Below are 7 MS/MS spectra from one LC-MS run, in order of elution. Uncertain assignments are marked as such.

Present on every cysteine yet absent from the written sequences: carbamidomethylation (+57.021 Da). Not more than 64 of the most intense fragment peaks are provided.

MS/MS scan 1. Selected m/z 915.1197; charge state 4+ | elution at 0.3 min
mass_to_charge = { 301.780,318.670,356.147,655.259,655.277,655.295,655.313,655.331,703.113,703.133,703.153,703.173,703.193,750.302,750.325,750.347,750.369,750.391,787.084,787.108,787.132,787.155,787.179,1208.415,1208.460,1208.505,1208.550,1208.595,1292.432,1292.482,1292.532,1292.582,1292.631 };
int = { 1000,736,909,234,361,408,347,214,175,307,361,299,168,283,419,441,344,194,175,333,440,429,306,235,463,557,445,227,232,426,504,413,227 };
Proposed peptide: no confident match
Observed mass: 3656.450 Da

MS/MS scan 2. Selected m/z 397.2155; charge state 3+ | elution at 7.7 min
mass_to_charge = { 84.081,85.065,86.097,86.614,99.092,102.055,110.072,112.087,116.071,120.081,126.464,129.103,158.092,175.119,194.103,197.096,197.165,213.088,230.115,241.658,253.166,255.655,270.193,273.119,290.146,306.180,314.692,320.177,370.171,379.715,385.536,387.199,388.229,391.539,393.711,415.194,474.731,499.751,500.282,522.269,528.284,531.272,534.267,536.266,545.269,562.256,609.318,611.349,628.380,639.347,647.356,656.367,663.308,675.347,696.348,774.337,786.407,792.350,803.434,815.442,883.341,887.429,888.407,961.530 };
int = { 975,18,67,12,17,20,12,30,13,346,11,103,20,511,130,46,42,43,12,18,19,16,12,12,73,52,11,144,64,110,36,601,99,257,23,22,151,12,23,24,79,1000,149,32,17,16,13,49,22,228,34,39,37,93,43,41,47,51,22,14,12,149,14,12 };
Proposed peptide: KWTHHIPDR (medium)
Observed mass: 1188.625 Da
Ion assignments:
84.081: imm(K-NH3)
86.097: imm(L/I)
110.072: imm(H)
112.087: imm(R-NH3)
158.092: b2++
175.119: y1
194.103: y3++
213.088: internal PD
273.119: y2-NH3
290.146: y2
370.171: y3-NH3
387.199: y3
391.539: parent-NH3+++
393.711: b6-NH3++
499.751: b8-NH3++
500.282: y4
531.272: y8++
536.266: b4-NH3
562.256: internal WTHH
786.407: b6-NH3
803.434: b6

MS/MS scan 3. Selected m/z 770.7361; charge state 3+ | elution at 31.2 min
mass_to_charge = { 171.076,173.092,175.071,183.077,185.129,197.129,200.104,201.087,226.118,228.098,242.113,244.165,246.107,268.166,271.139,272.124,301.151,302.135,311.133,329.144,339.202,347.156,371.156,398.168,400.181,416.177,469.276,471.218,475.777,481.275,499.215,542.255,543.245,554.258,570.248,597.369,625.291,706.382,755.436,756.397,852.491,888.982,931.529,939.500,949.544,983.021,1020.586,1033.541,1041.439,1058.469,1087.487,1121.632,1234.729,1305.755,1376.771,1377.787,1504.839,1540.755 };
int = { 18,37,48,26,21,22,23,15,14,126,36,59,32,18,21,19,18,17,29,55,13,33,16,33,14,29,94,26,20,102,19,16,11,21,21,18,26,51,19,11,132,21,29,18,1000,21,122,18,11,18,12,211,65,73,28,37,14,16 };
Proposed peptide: unknown
Observed mass: 2309.186 Da

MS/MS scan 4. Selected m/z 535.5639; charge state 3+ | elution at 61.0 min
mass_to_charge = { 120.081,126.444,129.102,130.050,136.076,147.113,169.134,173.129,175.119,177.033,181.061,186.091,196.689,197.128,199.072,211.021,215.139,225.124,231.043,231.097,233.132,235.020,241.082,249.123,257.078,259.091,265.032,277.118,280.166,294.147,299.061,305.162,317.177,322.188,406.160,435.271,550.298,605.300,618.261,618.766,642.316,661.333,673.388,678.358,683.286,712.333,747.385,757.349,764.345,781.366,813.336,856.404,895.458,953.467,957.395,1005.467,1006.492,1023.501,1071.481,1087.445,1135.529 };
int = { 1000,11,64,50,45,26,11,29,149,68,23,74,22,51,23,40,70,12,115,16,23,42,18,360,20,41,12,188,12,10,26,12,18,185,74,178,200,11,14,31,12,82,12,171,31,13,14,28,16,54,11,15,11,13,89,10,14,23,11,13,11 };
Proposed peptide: unknown
Observed mass: 1603.670 Da

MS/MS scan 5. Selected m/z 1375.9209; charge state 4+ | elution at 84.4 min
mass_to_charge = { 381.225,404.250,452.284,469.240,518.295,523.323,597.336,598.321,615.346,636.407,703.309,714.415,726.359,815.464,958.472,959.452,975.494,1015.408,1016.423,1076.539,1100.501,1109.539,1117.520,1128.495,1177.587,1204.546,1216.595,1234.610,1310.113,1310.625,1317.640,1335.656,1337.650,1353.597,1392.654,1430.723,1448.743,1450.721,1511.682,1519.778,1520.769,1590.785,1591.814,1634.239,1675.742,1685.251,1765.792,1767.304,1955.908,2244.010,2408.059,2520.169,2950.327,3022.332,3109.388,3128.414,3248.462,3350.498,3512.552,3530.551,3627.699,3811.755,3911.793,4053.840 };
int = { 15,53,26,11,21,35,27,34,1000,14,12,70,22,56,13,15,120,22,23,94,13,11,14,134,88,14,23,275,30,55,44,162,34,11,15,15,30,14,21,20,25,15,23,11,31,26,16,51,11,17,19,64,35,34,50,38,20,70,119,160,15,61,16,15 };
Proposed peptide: none found
Observed mass: 5499.654 Da

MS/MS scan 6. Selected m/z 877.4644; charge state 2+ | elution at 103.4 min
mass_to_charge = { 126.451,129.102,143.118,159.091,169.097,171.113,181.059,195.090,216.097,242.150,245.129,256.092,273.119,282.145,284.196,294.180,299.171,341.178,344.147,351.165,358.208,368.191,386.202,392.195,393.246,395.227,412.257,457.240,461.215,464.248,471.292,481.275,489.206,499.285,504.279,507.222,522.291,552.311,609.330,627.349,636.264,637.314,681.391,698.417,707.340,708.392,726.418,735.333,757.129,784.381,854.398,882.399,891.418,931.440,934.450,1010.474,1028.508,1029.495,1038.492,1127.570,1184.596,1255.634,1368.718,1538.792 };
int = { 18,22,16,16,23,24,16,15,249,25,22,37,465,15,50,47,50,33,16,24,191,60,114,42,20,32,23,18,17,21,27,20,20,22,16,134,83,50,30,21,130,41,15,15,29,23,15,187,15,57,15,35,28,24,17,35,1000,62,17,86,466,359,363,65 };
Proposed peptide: no confident match
Observed mass: 1752.914 Da

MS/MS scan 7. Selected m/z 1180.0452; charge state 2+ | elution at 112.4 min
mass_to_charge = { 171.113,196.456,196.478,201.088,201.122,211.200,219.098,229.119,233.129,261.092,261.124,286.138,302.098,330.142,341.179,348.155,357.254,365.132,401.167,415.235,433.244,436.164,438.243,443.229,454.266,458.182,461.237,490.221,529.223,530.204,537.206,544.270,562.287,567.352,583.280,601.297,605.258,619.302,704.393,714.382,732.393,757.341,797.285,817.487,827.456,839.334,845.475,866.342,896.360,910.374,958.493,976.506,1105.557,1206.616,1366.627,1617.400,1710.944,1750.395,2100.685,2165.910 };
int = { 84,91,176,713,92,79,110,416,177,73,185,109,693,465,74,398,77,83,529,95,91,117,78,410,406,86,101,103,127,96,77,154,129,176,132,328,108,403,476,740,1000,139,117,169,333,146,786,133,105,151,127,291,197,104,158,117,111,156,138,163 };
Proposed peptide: unknown
Observed mass: 2358.076 Da

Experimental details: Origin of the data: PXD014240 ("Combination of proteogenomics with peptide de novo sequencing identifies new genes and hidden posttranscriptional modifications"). The sample derives from Sordaria macrospora. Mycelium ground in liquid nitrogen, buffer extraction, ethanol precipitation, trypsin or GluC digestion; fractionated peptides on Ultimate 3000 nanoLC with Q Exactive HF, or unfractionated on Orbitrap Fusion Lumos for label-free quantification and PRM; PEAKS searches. The proteins underwent trypsin digestion.